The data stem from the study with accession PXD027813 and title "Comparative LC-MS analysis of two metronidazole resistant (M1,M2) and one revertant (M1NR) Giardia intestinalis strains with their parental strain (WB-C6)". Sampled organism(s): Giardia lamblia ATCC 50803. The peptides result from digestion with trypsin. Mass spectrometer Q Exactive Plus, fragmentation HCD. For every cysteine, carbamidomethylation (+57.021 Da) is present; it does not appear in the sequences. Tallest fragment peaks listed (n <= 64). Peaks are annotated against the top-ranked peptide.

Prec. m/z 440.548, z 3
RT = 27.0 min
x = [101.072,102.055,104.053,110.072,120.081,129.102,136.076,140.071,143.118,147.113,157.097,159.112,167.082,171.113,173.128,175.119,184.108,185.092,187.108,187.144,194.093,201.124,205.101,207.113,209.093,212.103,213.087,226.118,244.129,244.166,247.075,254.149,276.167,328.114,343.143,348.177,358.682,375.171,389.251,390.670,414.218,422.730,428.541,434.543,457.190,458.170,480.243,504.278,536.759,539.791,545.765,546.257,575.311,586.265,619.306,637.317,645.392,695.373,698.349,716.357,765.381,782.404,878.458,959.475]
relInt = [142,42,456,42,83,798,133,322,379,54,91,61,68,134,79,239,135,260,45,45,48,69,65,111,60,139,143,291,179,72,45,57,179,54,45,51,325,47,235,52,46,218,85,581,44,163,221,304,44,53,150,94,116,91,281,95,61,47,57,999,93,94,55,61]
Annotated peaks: 175.119 [y1] | 276.167 [y2] | 389.251 [y3] | 504.278 [y4] | 619.306 [y5] | 716.357 [y6] | 358.682 [y6++] | 422.730 [y7++] | 959.475 [y8] | 480.243 [y8++] | 545.765 [y9++] | 244.129 [y4-NH3++] | 698.349 [y6-H2O] | 414.218 [y7-NH3++] | 536.759 [y9-H2O++] | 212.103 [b2-H2O] | 213.087 [b2-NH3] | 343.143 [b3-H2O] | 458.170 [b4-H2O] | 586.265 [b5-H2O] | 457.190 [b8-H2O++] | 101.072 [a1] | 434.543 [precursor-H2O+++] | 247.075 [MD internal] | 328.114 [PDD internal] | 375.171 [MDK internal] | 104.053 [imm(M)]
ID: QTMDKPDDLTR
Reliability: 99%
Formula: C53H90N16O21S | Theoretical neutral mass: 1318.6187 Da | Bond coverage: 9 of 10 | Precursor neutral mass: 1318.622 Da | Specificity: one end was not made by the enzyme